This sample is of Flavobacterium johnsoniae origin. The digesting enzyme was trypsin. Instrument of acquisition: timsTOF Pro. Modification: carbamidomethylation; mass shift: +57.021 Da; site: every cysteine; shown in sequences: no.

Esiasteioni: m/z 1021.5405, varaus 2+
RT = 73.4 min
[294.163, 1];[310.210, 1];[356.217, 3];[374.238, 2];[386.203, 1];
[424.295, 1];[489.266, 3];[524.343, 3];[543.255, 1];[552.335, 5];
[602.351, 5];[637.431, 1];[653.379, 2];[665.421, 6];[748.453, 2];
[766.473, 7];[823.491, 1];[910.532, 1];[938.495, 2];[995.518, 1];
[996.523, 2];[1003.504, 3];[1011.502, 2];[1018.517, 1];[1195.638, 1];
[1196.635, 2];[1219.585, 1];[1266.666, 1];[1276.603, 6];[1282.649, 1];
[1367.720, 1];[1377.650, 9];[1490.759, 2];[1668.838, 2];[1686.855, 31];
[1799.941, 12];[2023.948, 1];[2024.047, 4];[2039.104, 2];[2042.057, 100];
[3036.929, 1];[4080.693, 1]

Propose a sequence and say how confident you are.
IELPVITGSENESAIDINK [99%]

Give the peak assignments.
2042.06	p
1686.86	y16
1799.94	y17
1377.65	y13
766.47	b7
1276.60	y12
665.42	b6
552.34	b5
602.35	y5
524.34	a5
489.27	y4
356.22	b3
1003.50	y9
1668.84	b16
748.45	b7-18
1490.76	y14
374.24	y3
310.21	int(LPV)
1282.65	b12
637.43	a6
823.49	b8
1219.59	y11
910.53	b9
Likely also present: VGDAAQMTASLGASYEVLTR [z=2] - y8 938.50, y9 995.52, y11 1195.64, y12 1266.67, y13 1367.72